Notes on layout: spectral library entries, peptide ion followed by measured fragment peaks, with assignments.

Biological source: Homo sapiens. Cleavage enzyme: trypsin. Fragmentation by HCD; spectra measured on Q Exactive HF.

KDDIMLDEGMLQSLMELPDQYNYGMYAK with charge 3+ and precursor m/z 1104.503
129.103	7	y1-H2O
147.113	6	y1
198.087	6	?
201.124	5	y2-NH3
213.087	6	internal-PD
217.137	8	internal-IM-CO
218.151	9	y2
242.150	7	internal-LQ
245.132	6	internal-IM
261.090	13	internal-ME
311.172	8	?
341.145	15	b3-H2O
374.175	6	internal-LME
381.214	12	y3
472.239	6	b4
569.276	16	y5
603.281	9	b5
675.298	12	y11^2
716.366	13	b6
729.835	7	b13-H2O^2
732.339	16	y6
738.838	6	b13^2
781.306	6	?
831.395	10	b7
846.381	15	y7
960.437	6	b8
1009.448	13	y8
1017.454	8	b9
1120.481	8	y9-NH3
1137.508	11	y9
1148.497	20	b10
1252.530	10	y10
1261.583	14	b11
1332.569	6	y11-NH3
1349.585	100	y11
1389.642	7	b12
1458.667	8	b13-H2O
1462.666	12	y12
1476.685	6	b13
1591.716	8	y13
Est. probability: 0.99

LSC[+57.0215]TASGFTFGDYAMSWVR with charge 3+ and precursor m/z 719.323
120.081	100	imm(F)
129.103	12	?
133.043	7	imm(C(cam))
136.076	56	imm(Y)
159.092	10	imm(W)
173.129	7	a2
175.119	29	y1
177.102	4	internal-GF-CO
186.124	4	?
201.124	7	b2
205.098	6	internal-GF
207.113	7	?
221.129	16	internal-FT-CO
231.114	5	internal-FT-H2O
249.124	8	internal-FT
251.102	7	?
257.162	7	y2-NH3
274.119	6	internal-SW
274.187	9	y2
288.135	5	?
320.124	12	internal-FGD
343.145	6	b3-H2O
375.170	4	?
402.142	6	?
421.170	5	internal-TFGD
443.240	4	y3-NH3
460.267	13	y3
547.301	36	y4
668.390	5	?
678.339	56	y5
749.376	62	y6
809.455	6	?
824.361	4	b8
907.397	8	b9-H2O
912.439	39	y7
1027.468	23	y8
1066.488	4	?
1084.488	51	y9
1231.557	15	y10
1332.602	5	y11
Est. probability: 0.99

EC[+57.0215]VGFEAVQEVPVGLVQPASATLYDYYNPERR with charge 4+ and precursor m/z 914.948
120.081	8	imm(F)
133.953	6	?
169.134	23	internal-VP-CO
175.119	12	y1
197.129	13	internal-VP
228.134	11	internal-VQ
241.081	8	?
254.150	27	internal-PVG
258.108	23	internal-QE
272.070	10	b2-H2O
290.080	8	b2
313.183	6	?
331.220	12	y2
339.239	16	?
357.176	11	internal-VQE
367.234	18	internal-PVGL
371.138	7	b3-H2O
428.162	10	b4-H2O
466.303	9	internal-PVGLV
504.244	6	?
575.227	9	b5-H2O
594.360	9	internal-PVGLVQ
704.263	7	?
722.280	7	b6
775.303	9	b7-H2O
793.318	22	b7
860.412	6	?
892.386	15	b8
908.436	52	y15^2
963.957	17	y16-NH3^2
972.466	18	y16^2
997.484	22	y7
1020.447	6	b9
1021.997	18	y17^2
1078.543	6	y18^2
1107.056	26	y19^2
1149.489	12	b10
1156.592	7	y20^2
1196.612	9	?
1205.121	100	y21^2
Est. probability: 0.99

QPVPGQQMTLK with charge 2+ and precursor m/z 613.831
129.102	34	y1-H2O
130.086	15	y1-NH3
147.113	26	y1
169.134	4	?
180.113	11	?
181.098	11	?
208.108	43	b2-H2O
209.092	24	b2-NH3
260.196	16	y2
262.154	5	?
283.140	14	internal-PGQ
294.181	4	internal-PVP
307.176	13	b3-H2O
308.160	17	b3-NH3
325.187	12	b3
361.244	10	y3
411.198	14	internal-PGQQ
451.741	50	y8^2
492.287	5	y4
542.239	10	internal-PGQQM
589.311	4	b6-H2O
604.826	20	parent-H2O^2
620.349	5	y5
625.273	10	?
643.284	9	internal-PGQQMT
717.365	17	b7-H2O
738.359	7	?
748.395	4	y6
756.370	4	?
805.422	39	y7
848.400	12	b8-H2O
884.460	4	y8-H2O
902.475	100	y8
921.455	4	?
931.440	8	?
949.453	17	b9-H2O
951.440	5	?
1001.547	16	y9
1034.540	9	?
1062.536	4	b10-H2O
Est. probability: 0.99

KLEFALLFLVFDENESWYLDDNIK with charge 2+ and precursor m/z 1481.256
129.103	27	y1-H2O
138.055	39	?
168.066	23	?
197.165	22	?
204.087	24	?
242.187	18	b2
332.196	11	internal-FAL
345.106	15	internal-DDN
348.156	28	internal-EFA
371.228	27	b3
374.241	48	y3
461.236	34	internal-LEFA
489.266	53	y4
518.294	17	b4
574.320	32	?
589.337	41	b5
604.292	38	y5
674.424	32	a6
702.420	66	b6
717.380	50	y6
721.386	18	?
787.509	34	a7
815.502	100	b7
834.472	18	?
849.484	18	?
880.443	69	y7
962.575	85	b8
1066.519	26	y8
1075.658	78	b9
1153.553	44	y9
1161.549	19	?
1174.728	61	b10
1396.628	22	y11
1525.668	31	y12
1640.689	24	y13
1787.771	56	y14
1886.880	37	y15
1887.848	37	?
1999.899	33	y16
2146.955	36	y17
Est. probability: 0.99

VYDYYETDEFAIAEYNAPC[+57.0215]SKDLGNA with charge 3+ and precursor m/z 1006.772
120.081	26	imm(F)
136.076	87	imm(Y)
172.072	15	internal-GN
185.129	11	internal-AI
187.071	10	y2-NH3
201.087	17	internal-AE
204.099	10	y2
230.097	11	internal-PC[+57.0215]-CO
235.144	41	a2
258.090	27	internal-PC[+57.0215]
263.139	21	b2
278.114	19	internal-YN
279.096	14	internal-YD
293.113	11	internal-YE
345.121	13	internal-PC[+57.0215]S
349.154	11	?
378.166	48	b3
442.161	18	internal-YDY
473.217	41	internal-PC[+57.0215]SK
474.227	10	?
481.223	17	y9^2
513.235	10	a4
541.228	13	b4
549.228	16	?
588.246	18	internal-PC[+57.0215]SKD
617.326	10	y6
659.283	10	?
701.327	21	internal-PC[+57.0215]SKDL
704.372	15	?
864.393	10	y8
872.390	14	?
943.434	13	y9-H2O
944.417	24	y9-NH3
961.440	100	y9
1032.477	23	y10
1146.524	18	y11
1178.445	15	b9
1309.597	11	?
1396.555	17	b11
1509.666	13	?
Est. probability: 0.99